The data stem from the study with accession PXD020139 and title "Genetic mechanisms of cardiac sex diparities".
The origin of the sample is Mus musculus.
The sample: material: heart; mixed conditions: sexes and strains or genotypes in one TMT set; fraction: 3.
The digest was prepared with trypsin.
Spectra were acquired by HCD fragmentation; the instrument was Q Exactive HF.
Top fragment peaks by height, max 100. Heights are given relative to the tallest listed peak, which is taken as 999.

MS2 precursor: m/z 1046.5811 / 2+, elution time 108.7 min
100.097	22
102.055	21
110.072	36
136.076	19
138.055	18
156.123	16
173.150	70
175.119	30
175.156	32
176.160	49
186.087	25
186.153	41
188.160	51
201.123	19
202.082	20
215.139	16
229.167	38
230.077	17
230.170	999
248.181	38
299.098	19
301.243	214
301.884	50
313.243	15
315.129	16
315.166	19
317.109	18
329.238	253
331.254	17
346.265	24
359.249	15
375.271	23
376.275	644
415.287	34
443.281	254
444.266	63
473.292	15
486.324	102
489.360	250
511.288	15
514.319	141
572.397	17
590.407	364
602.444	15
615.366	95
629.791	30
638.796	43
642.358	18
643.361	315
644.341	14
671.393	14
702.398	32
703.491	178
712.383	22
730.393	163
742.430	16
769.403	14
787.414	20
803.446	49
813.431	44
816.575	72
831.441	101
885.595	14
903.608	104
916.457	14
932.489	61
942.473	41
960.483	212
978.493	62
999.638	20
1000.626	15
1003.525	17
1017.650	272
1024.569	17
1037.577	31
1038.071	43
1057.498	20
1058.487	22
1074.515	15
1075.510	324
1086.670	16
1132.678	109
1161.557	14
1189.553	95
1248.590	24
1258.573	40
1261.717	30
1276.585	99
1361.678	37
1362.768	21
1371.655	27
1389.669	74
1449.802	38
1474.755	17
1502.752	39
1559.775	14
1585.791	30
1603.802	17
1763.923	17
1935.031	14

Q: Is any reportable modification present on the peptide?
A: Reportable modification: yes; a TMT 6/10/11-plex tag on the N-terminus, deamidation on N8 and a TMT 6/10/11-plex tag on K15.

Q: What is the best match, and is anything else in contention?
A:
1. (tmt)-VNAESTEN(deam)NSLLTIK(tmt) | 99%

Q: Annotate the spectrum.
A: immonium E (102.06) | NA internal (186.09) | SL internal (201.12) | NS internal (202.08) | LT internal (215.14) | N(deam)N internal (230.08) | whole tag (230.17) | N(deam)NS-H2O internal (299.10) | a1+ (301.24) | NAE internal (315.13) | NSL internal (315.17) | N(deam)NS internal (317.11) | b1+ (329.24) | y1-NH3+ (359.25) | y1+ (376.28) | a2+ (415.29) | b2+ (443.28) | a3+ (486.32) | y2+ (489.36) | b3+ (514.32) | y3-H2O+ (572.40) | y3+ (590.41) | a4+ (615.37) | b4+ (643.36) | a5+ (702.40) | y4+ (703.49) | b5-H2O+ (712.38) | b5+ (730.39) | a6+ (803.45) | b6-H2O+ (813.43) | y5+ (816.58) | b6+ (831.44) | y6-H2O+ (885.60) | y6+ (903.61) | a7+ (932.49) | b7-H2O+ (942.47) | b7+ (960.48) | y7-H2O+ (999.64) | y7-NH3+ (1000.63) | y7+ (1017.65) | parent-H2O++ (1037.58) | parent-NH3++ (1038.07) | b8-H2O+ (1057.50) | b8-NH3+ (1058.49) | b8+ (1075.51) | y8+ (1132.68) | a9+ (1161.56) | b9+ (1189.55) | a10+ (1248.59) | b10-H2O+ (1258.57) | y9+ (1261.72) | b10+ (1276.59) | a11+ (1361.68) | y10+ (1362.77) | b11-H2O+ (1371.66) | b11+ (1389.67) | y11+ (1449.80) | a12+ (1474.76) | b12+ (1502.75) | b13-H2O+ (1585.79) | b13+ (1603.80) | y14+ (1763.92)

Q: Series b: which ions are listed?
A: b1, b2, b3, b4, b5, b6, b7, b8, b9, b10, b11, b12 and b13.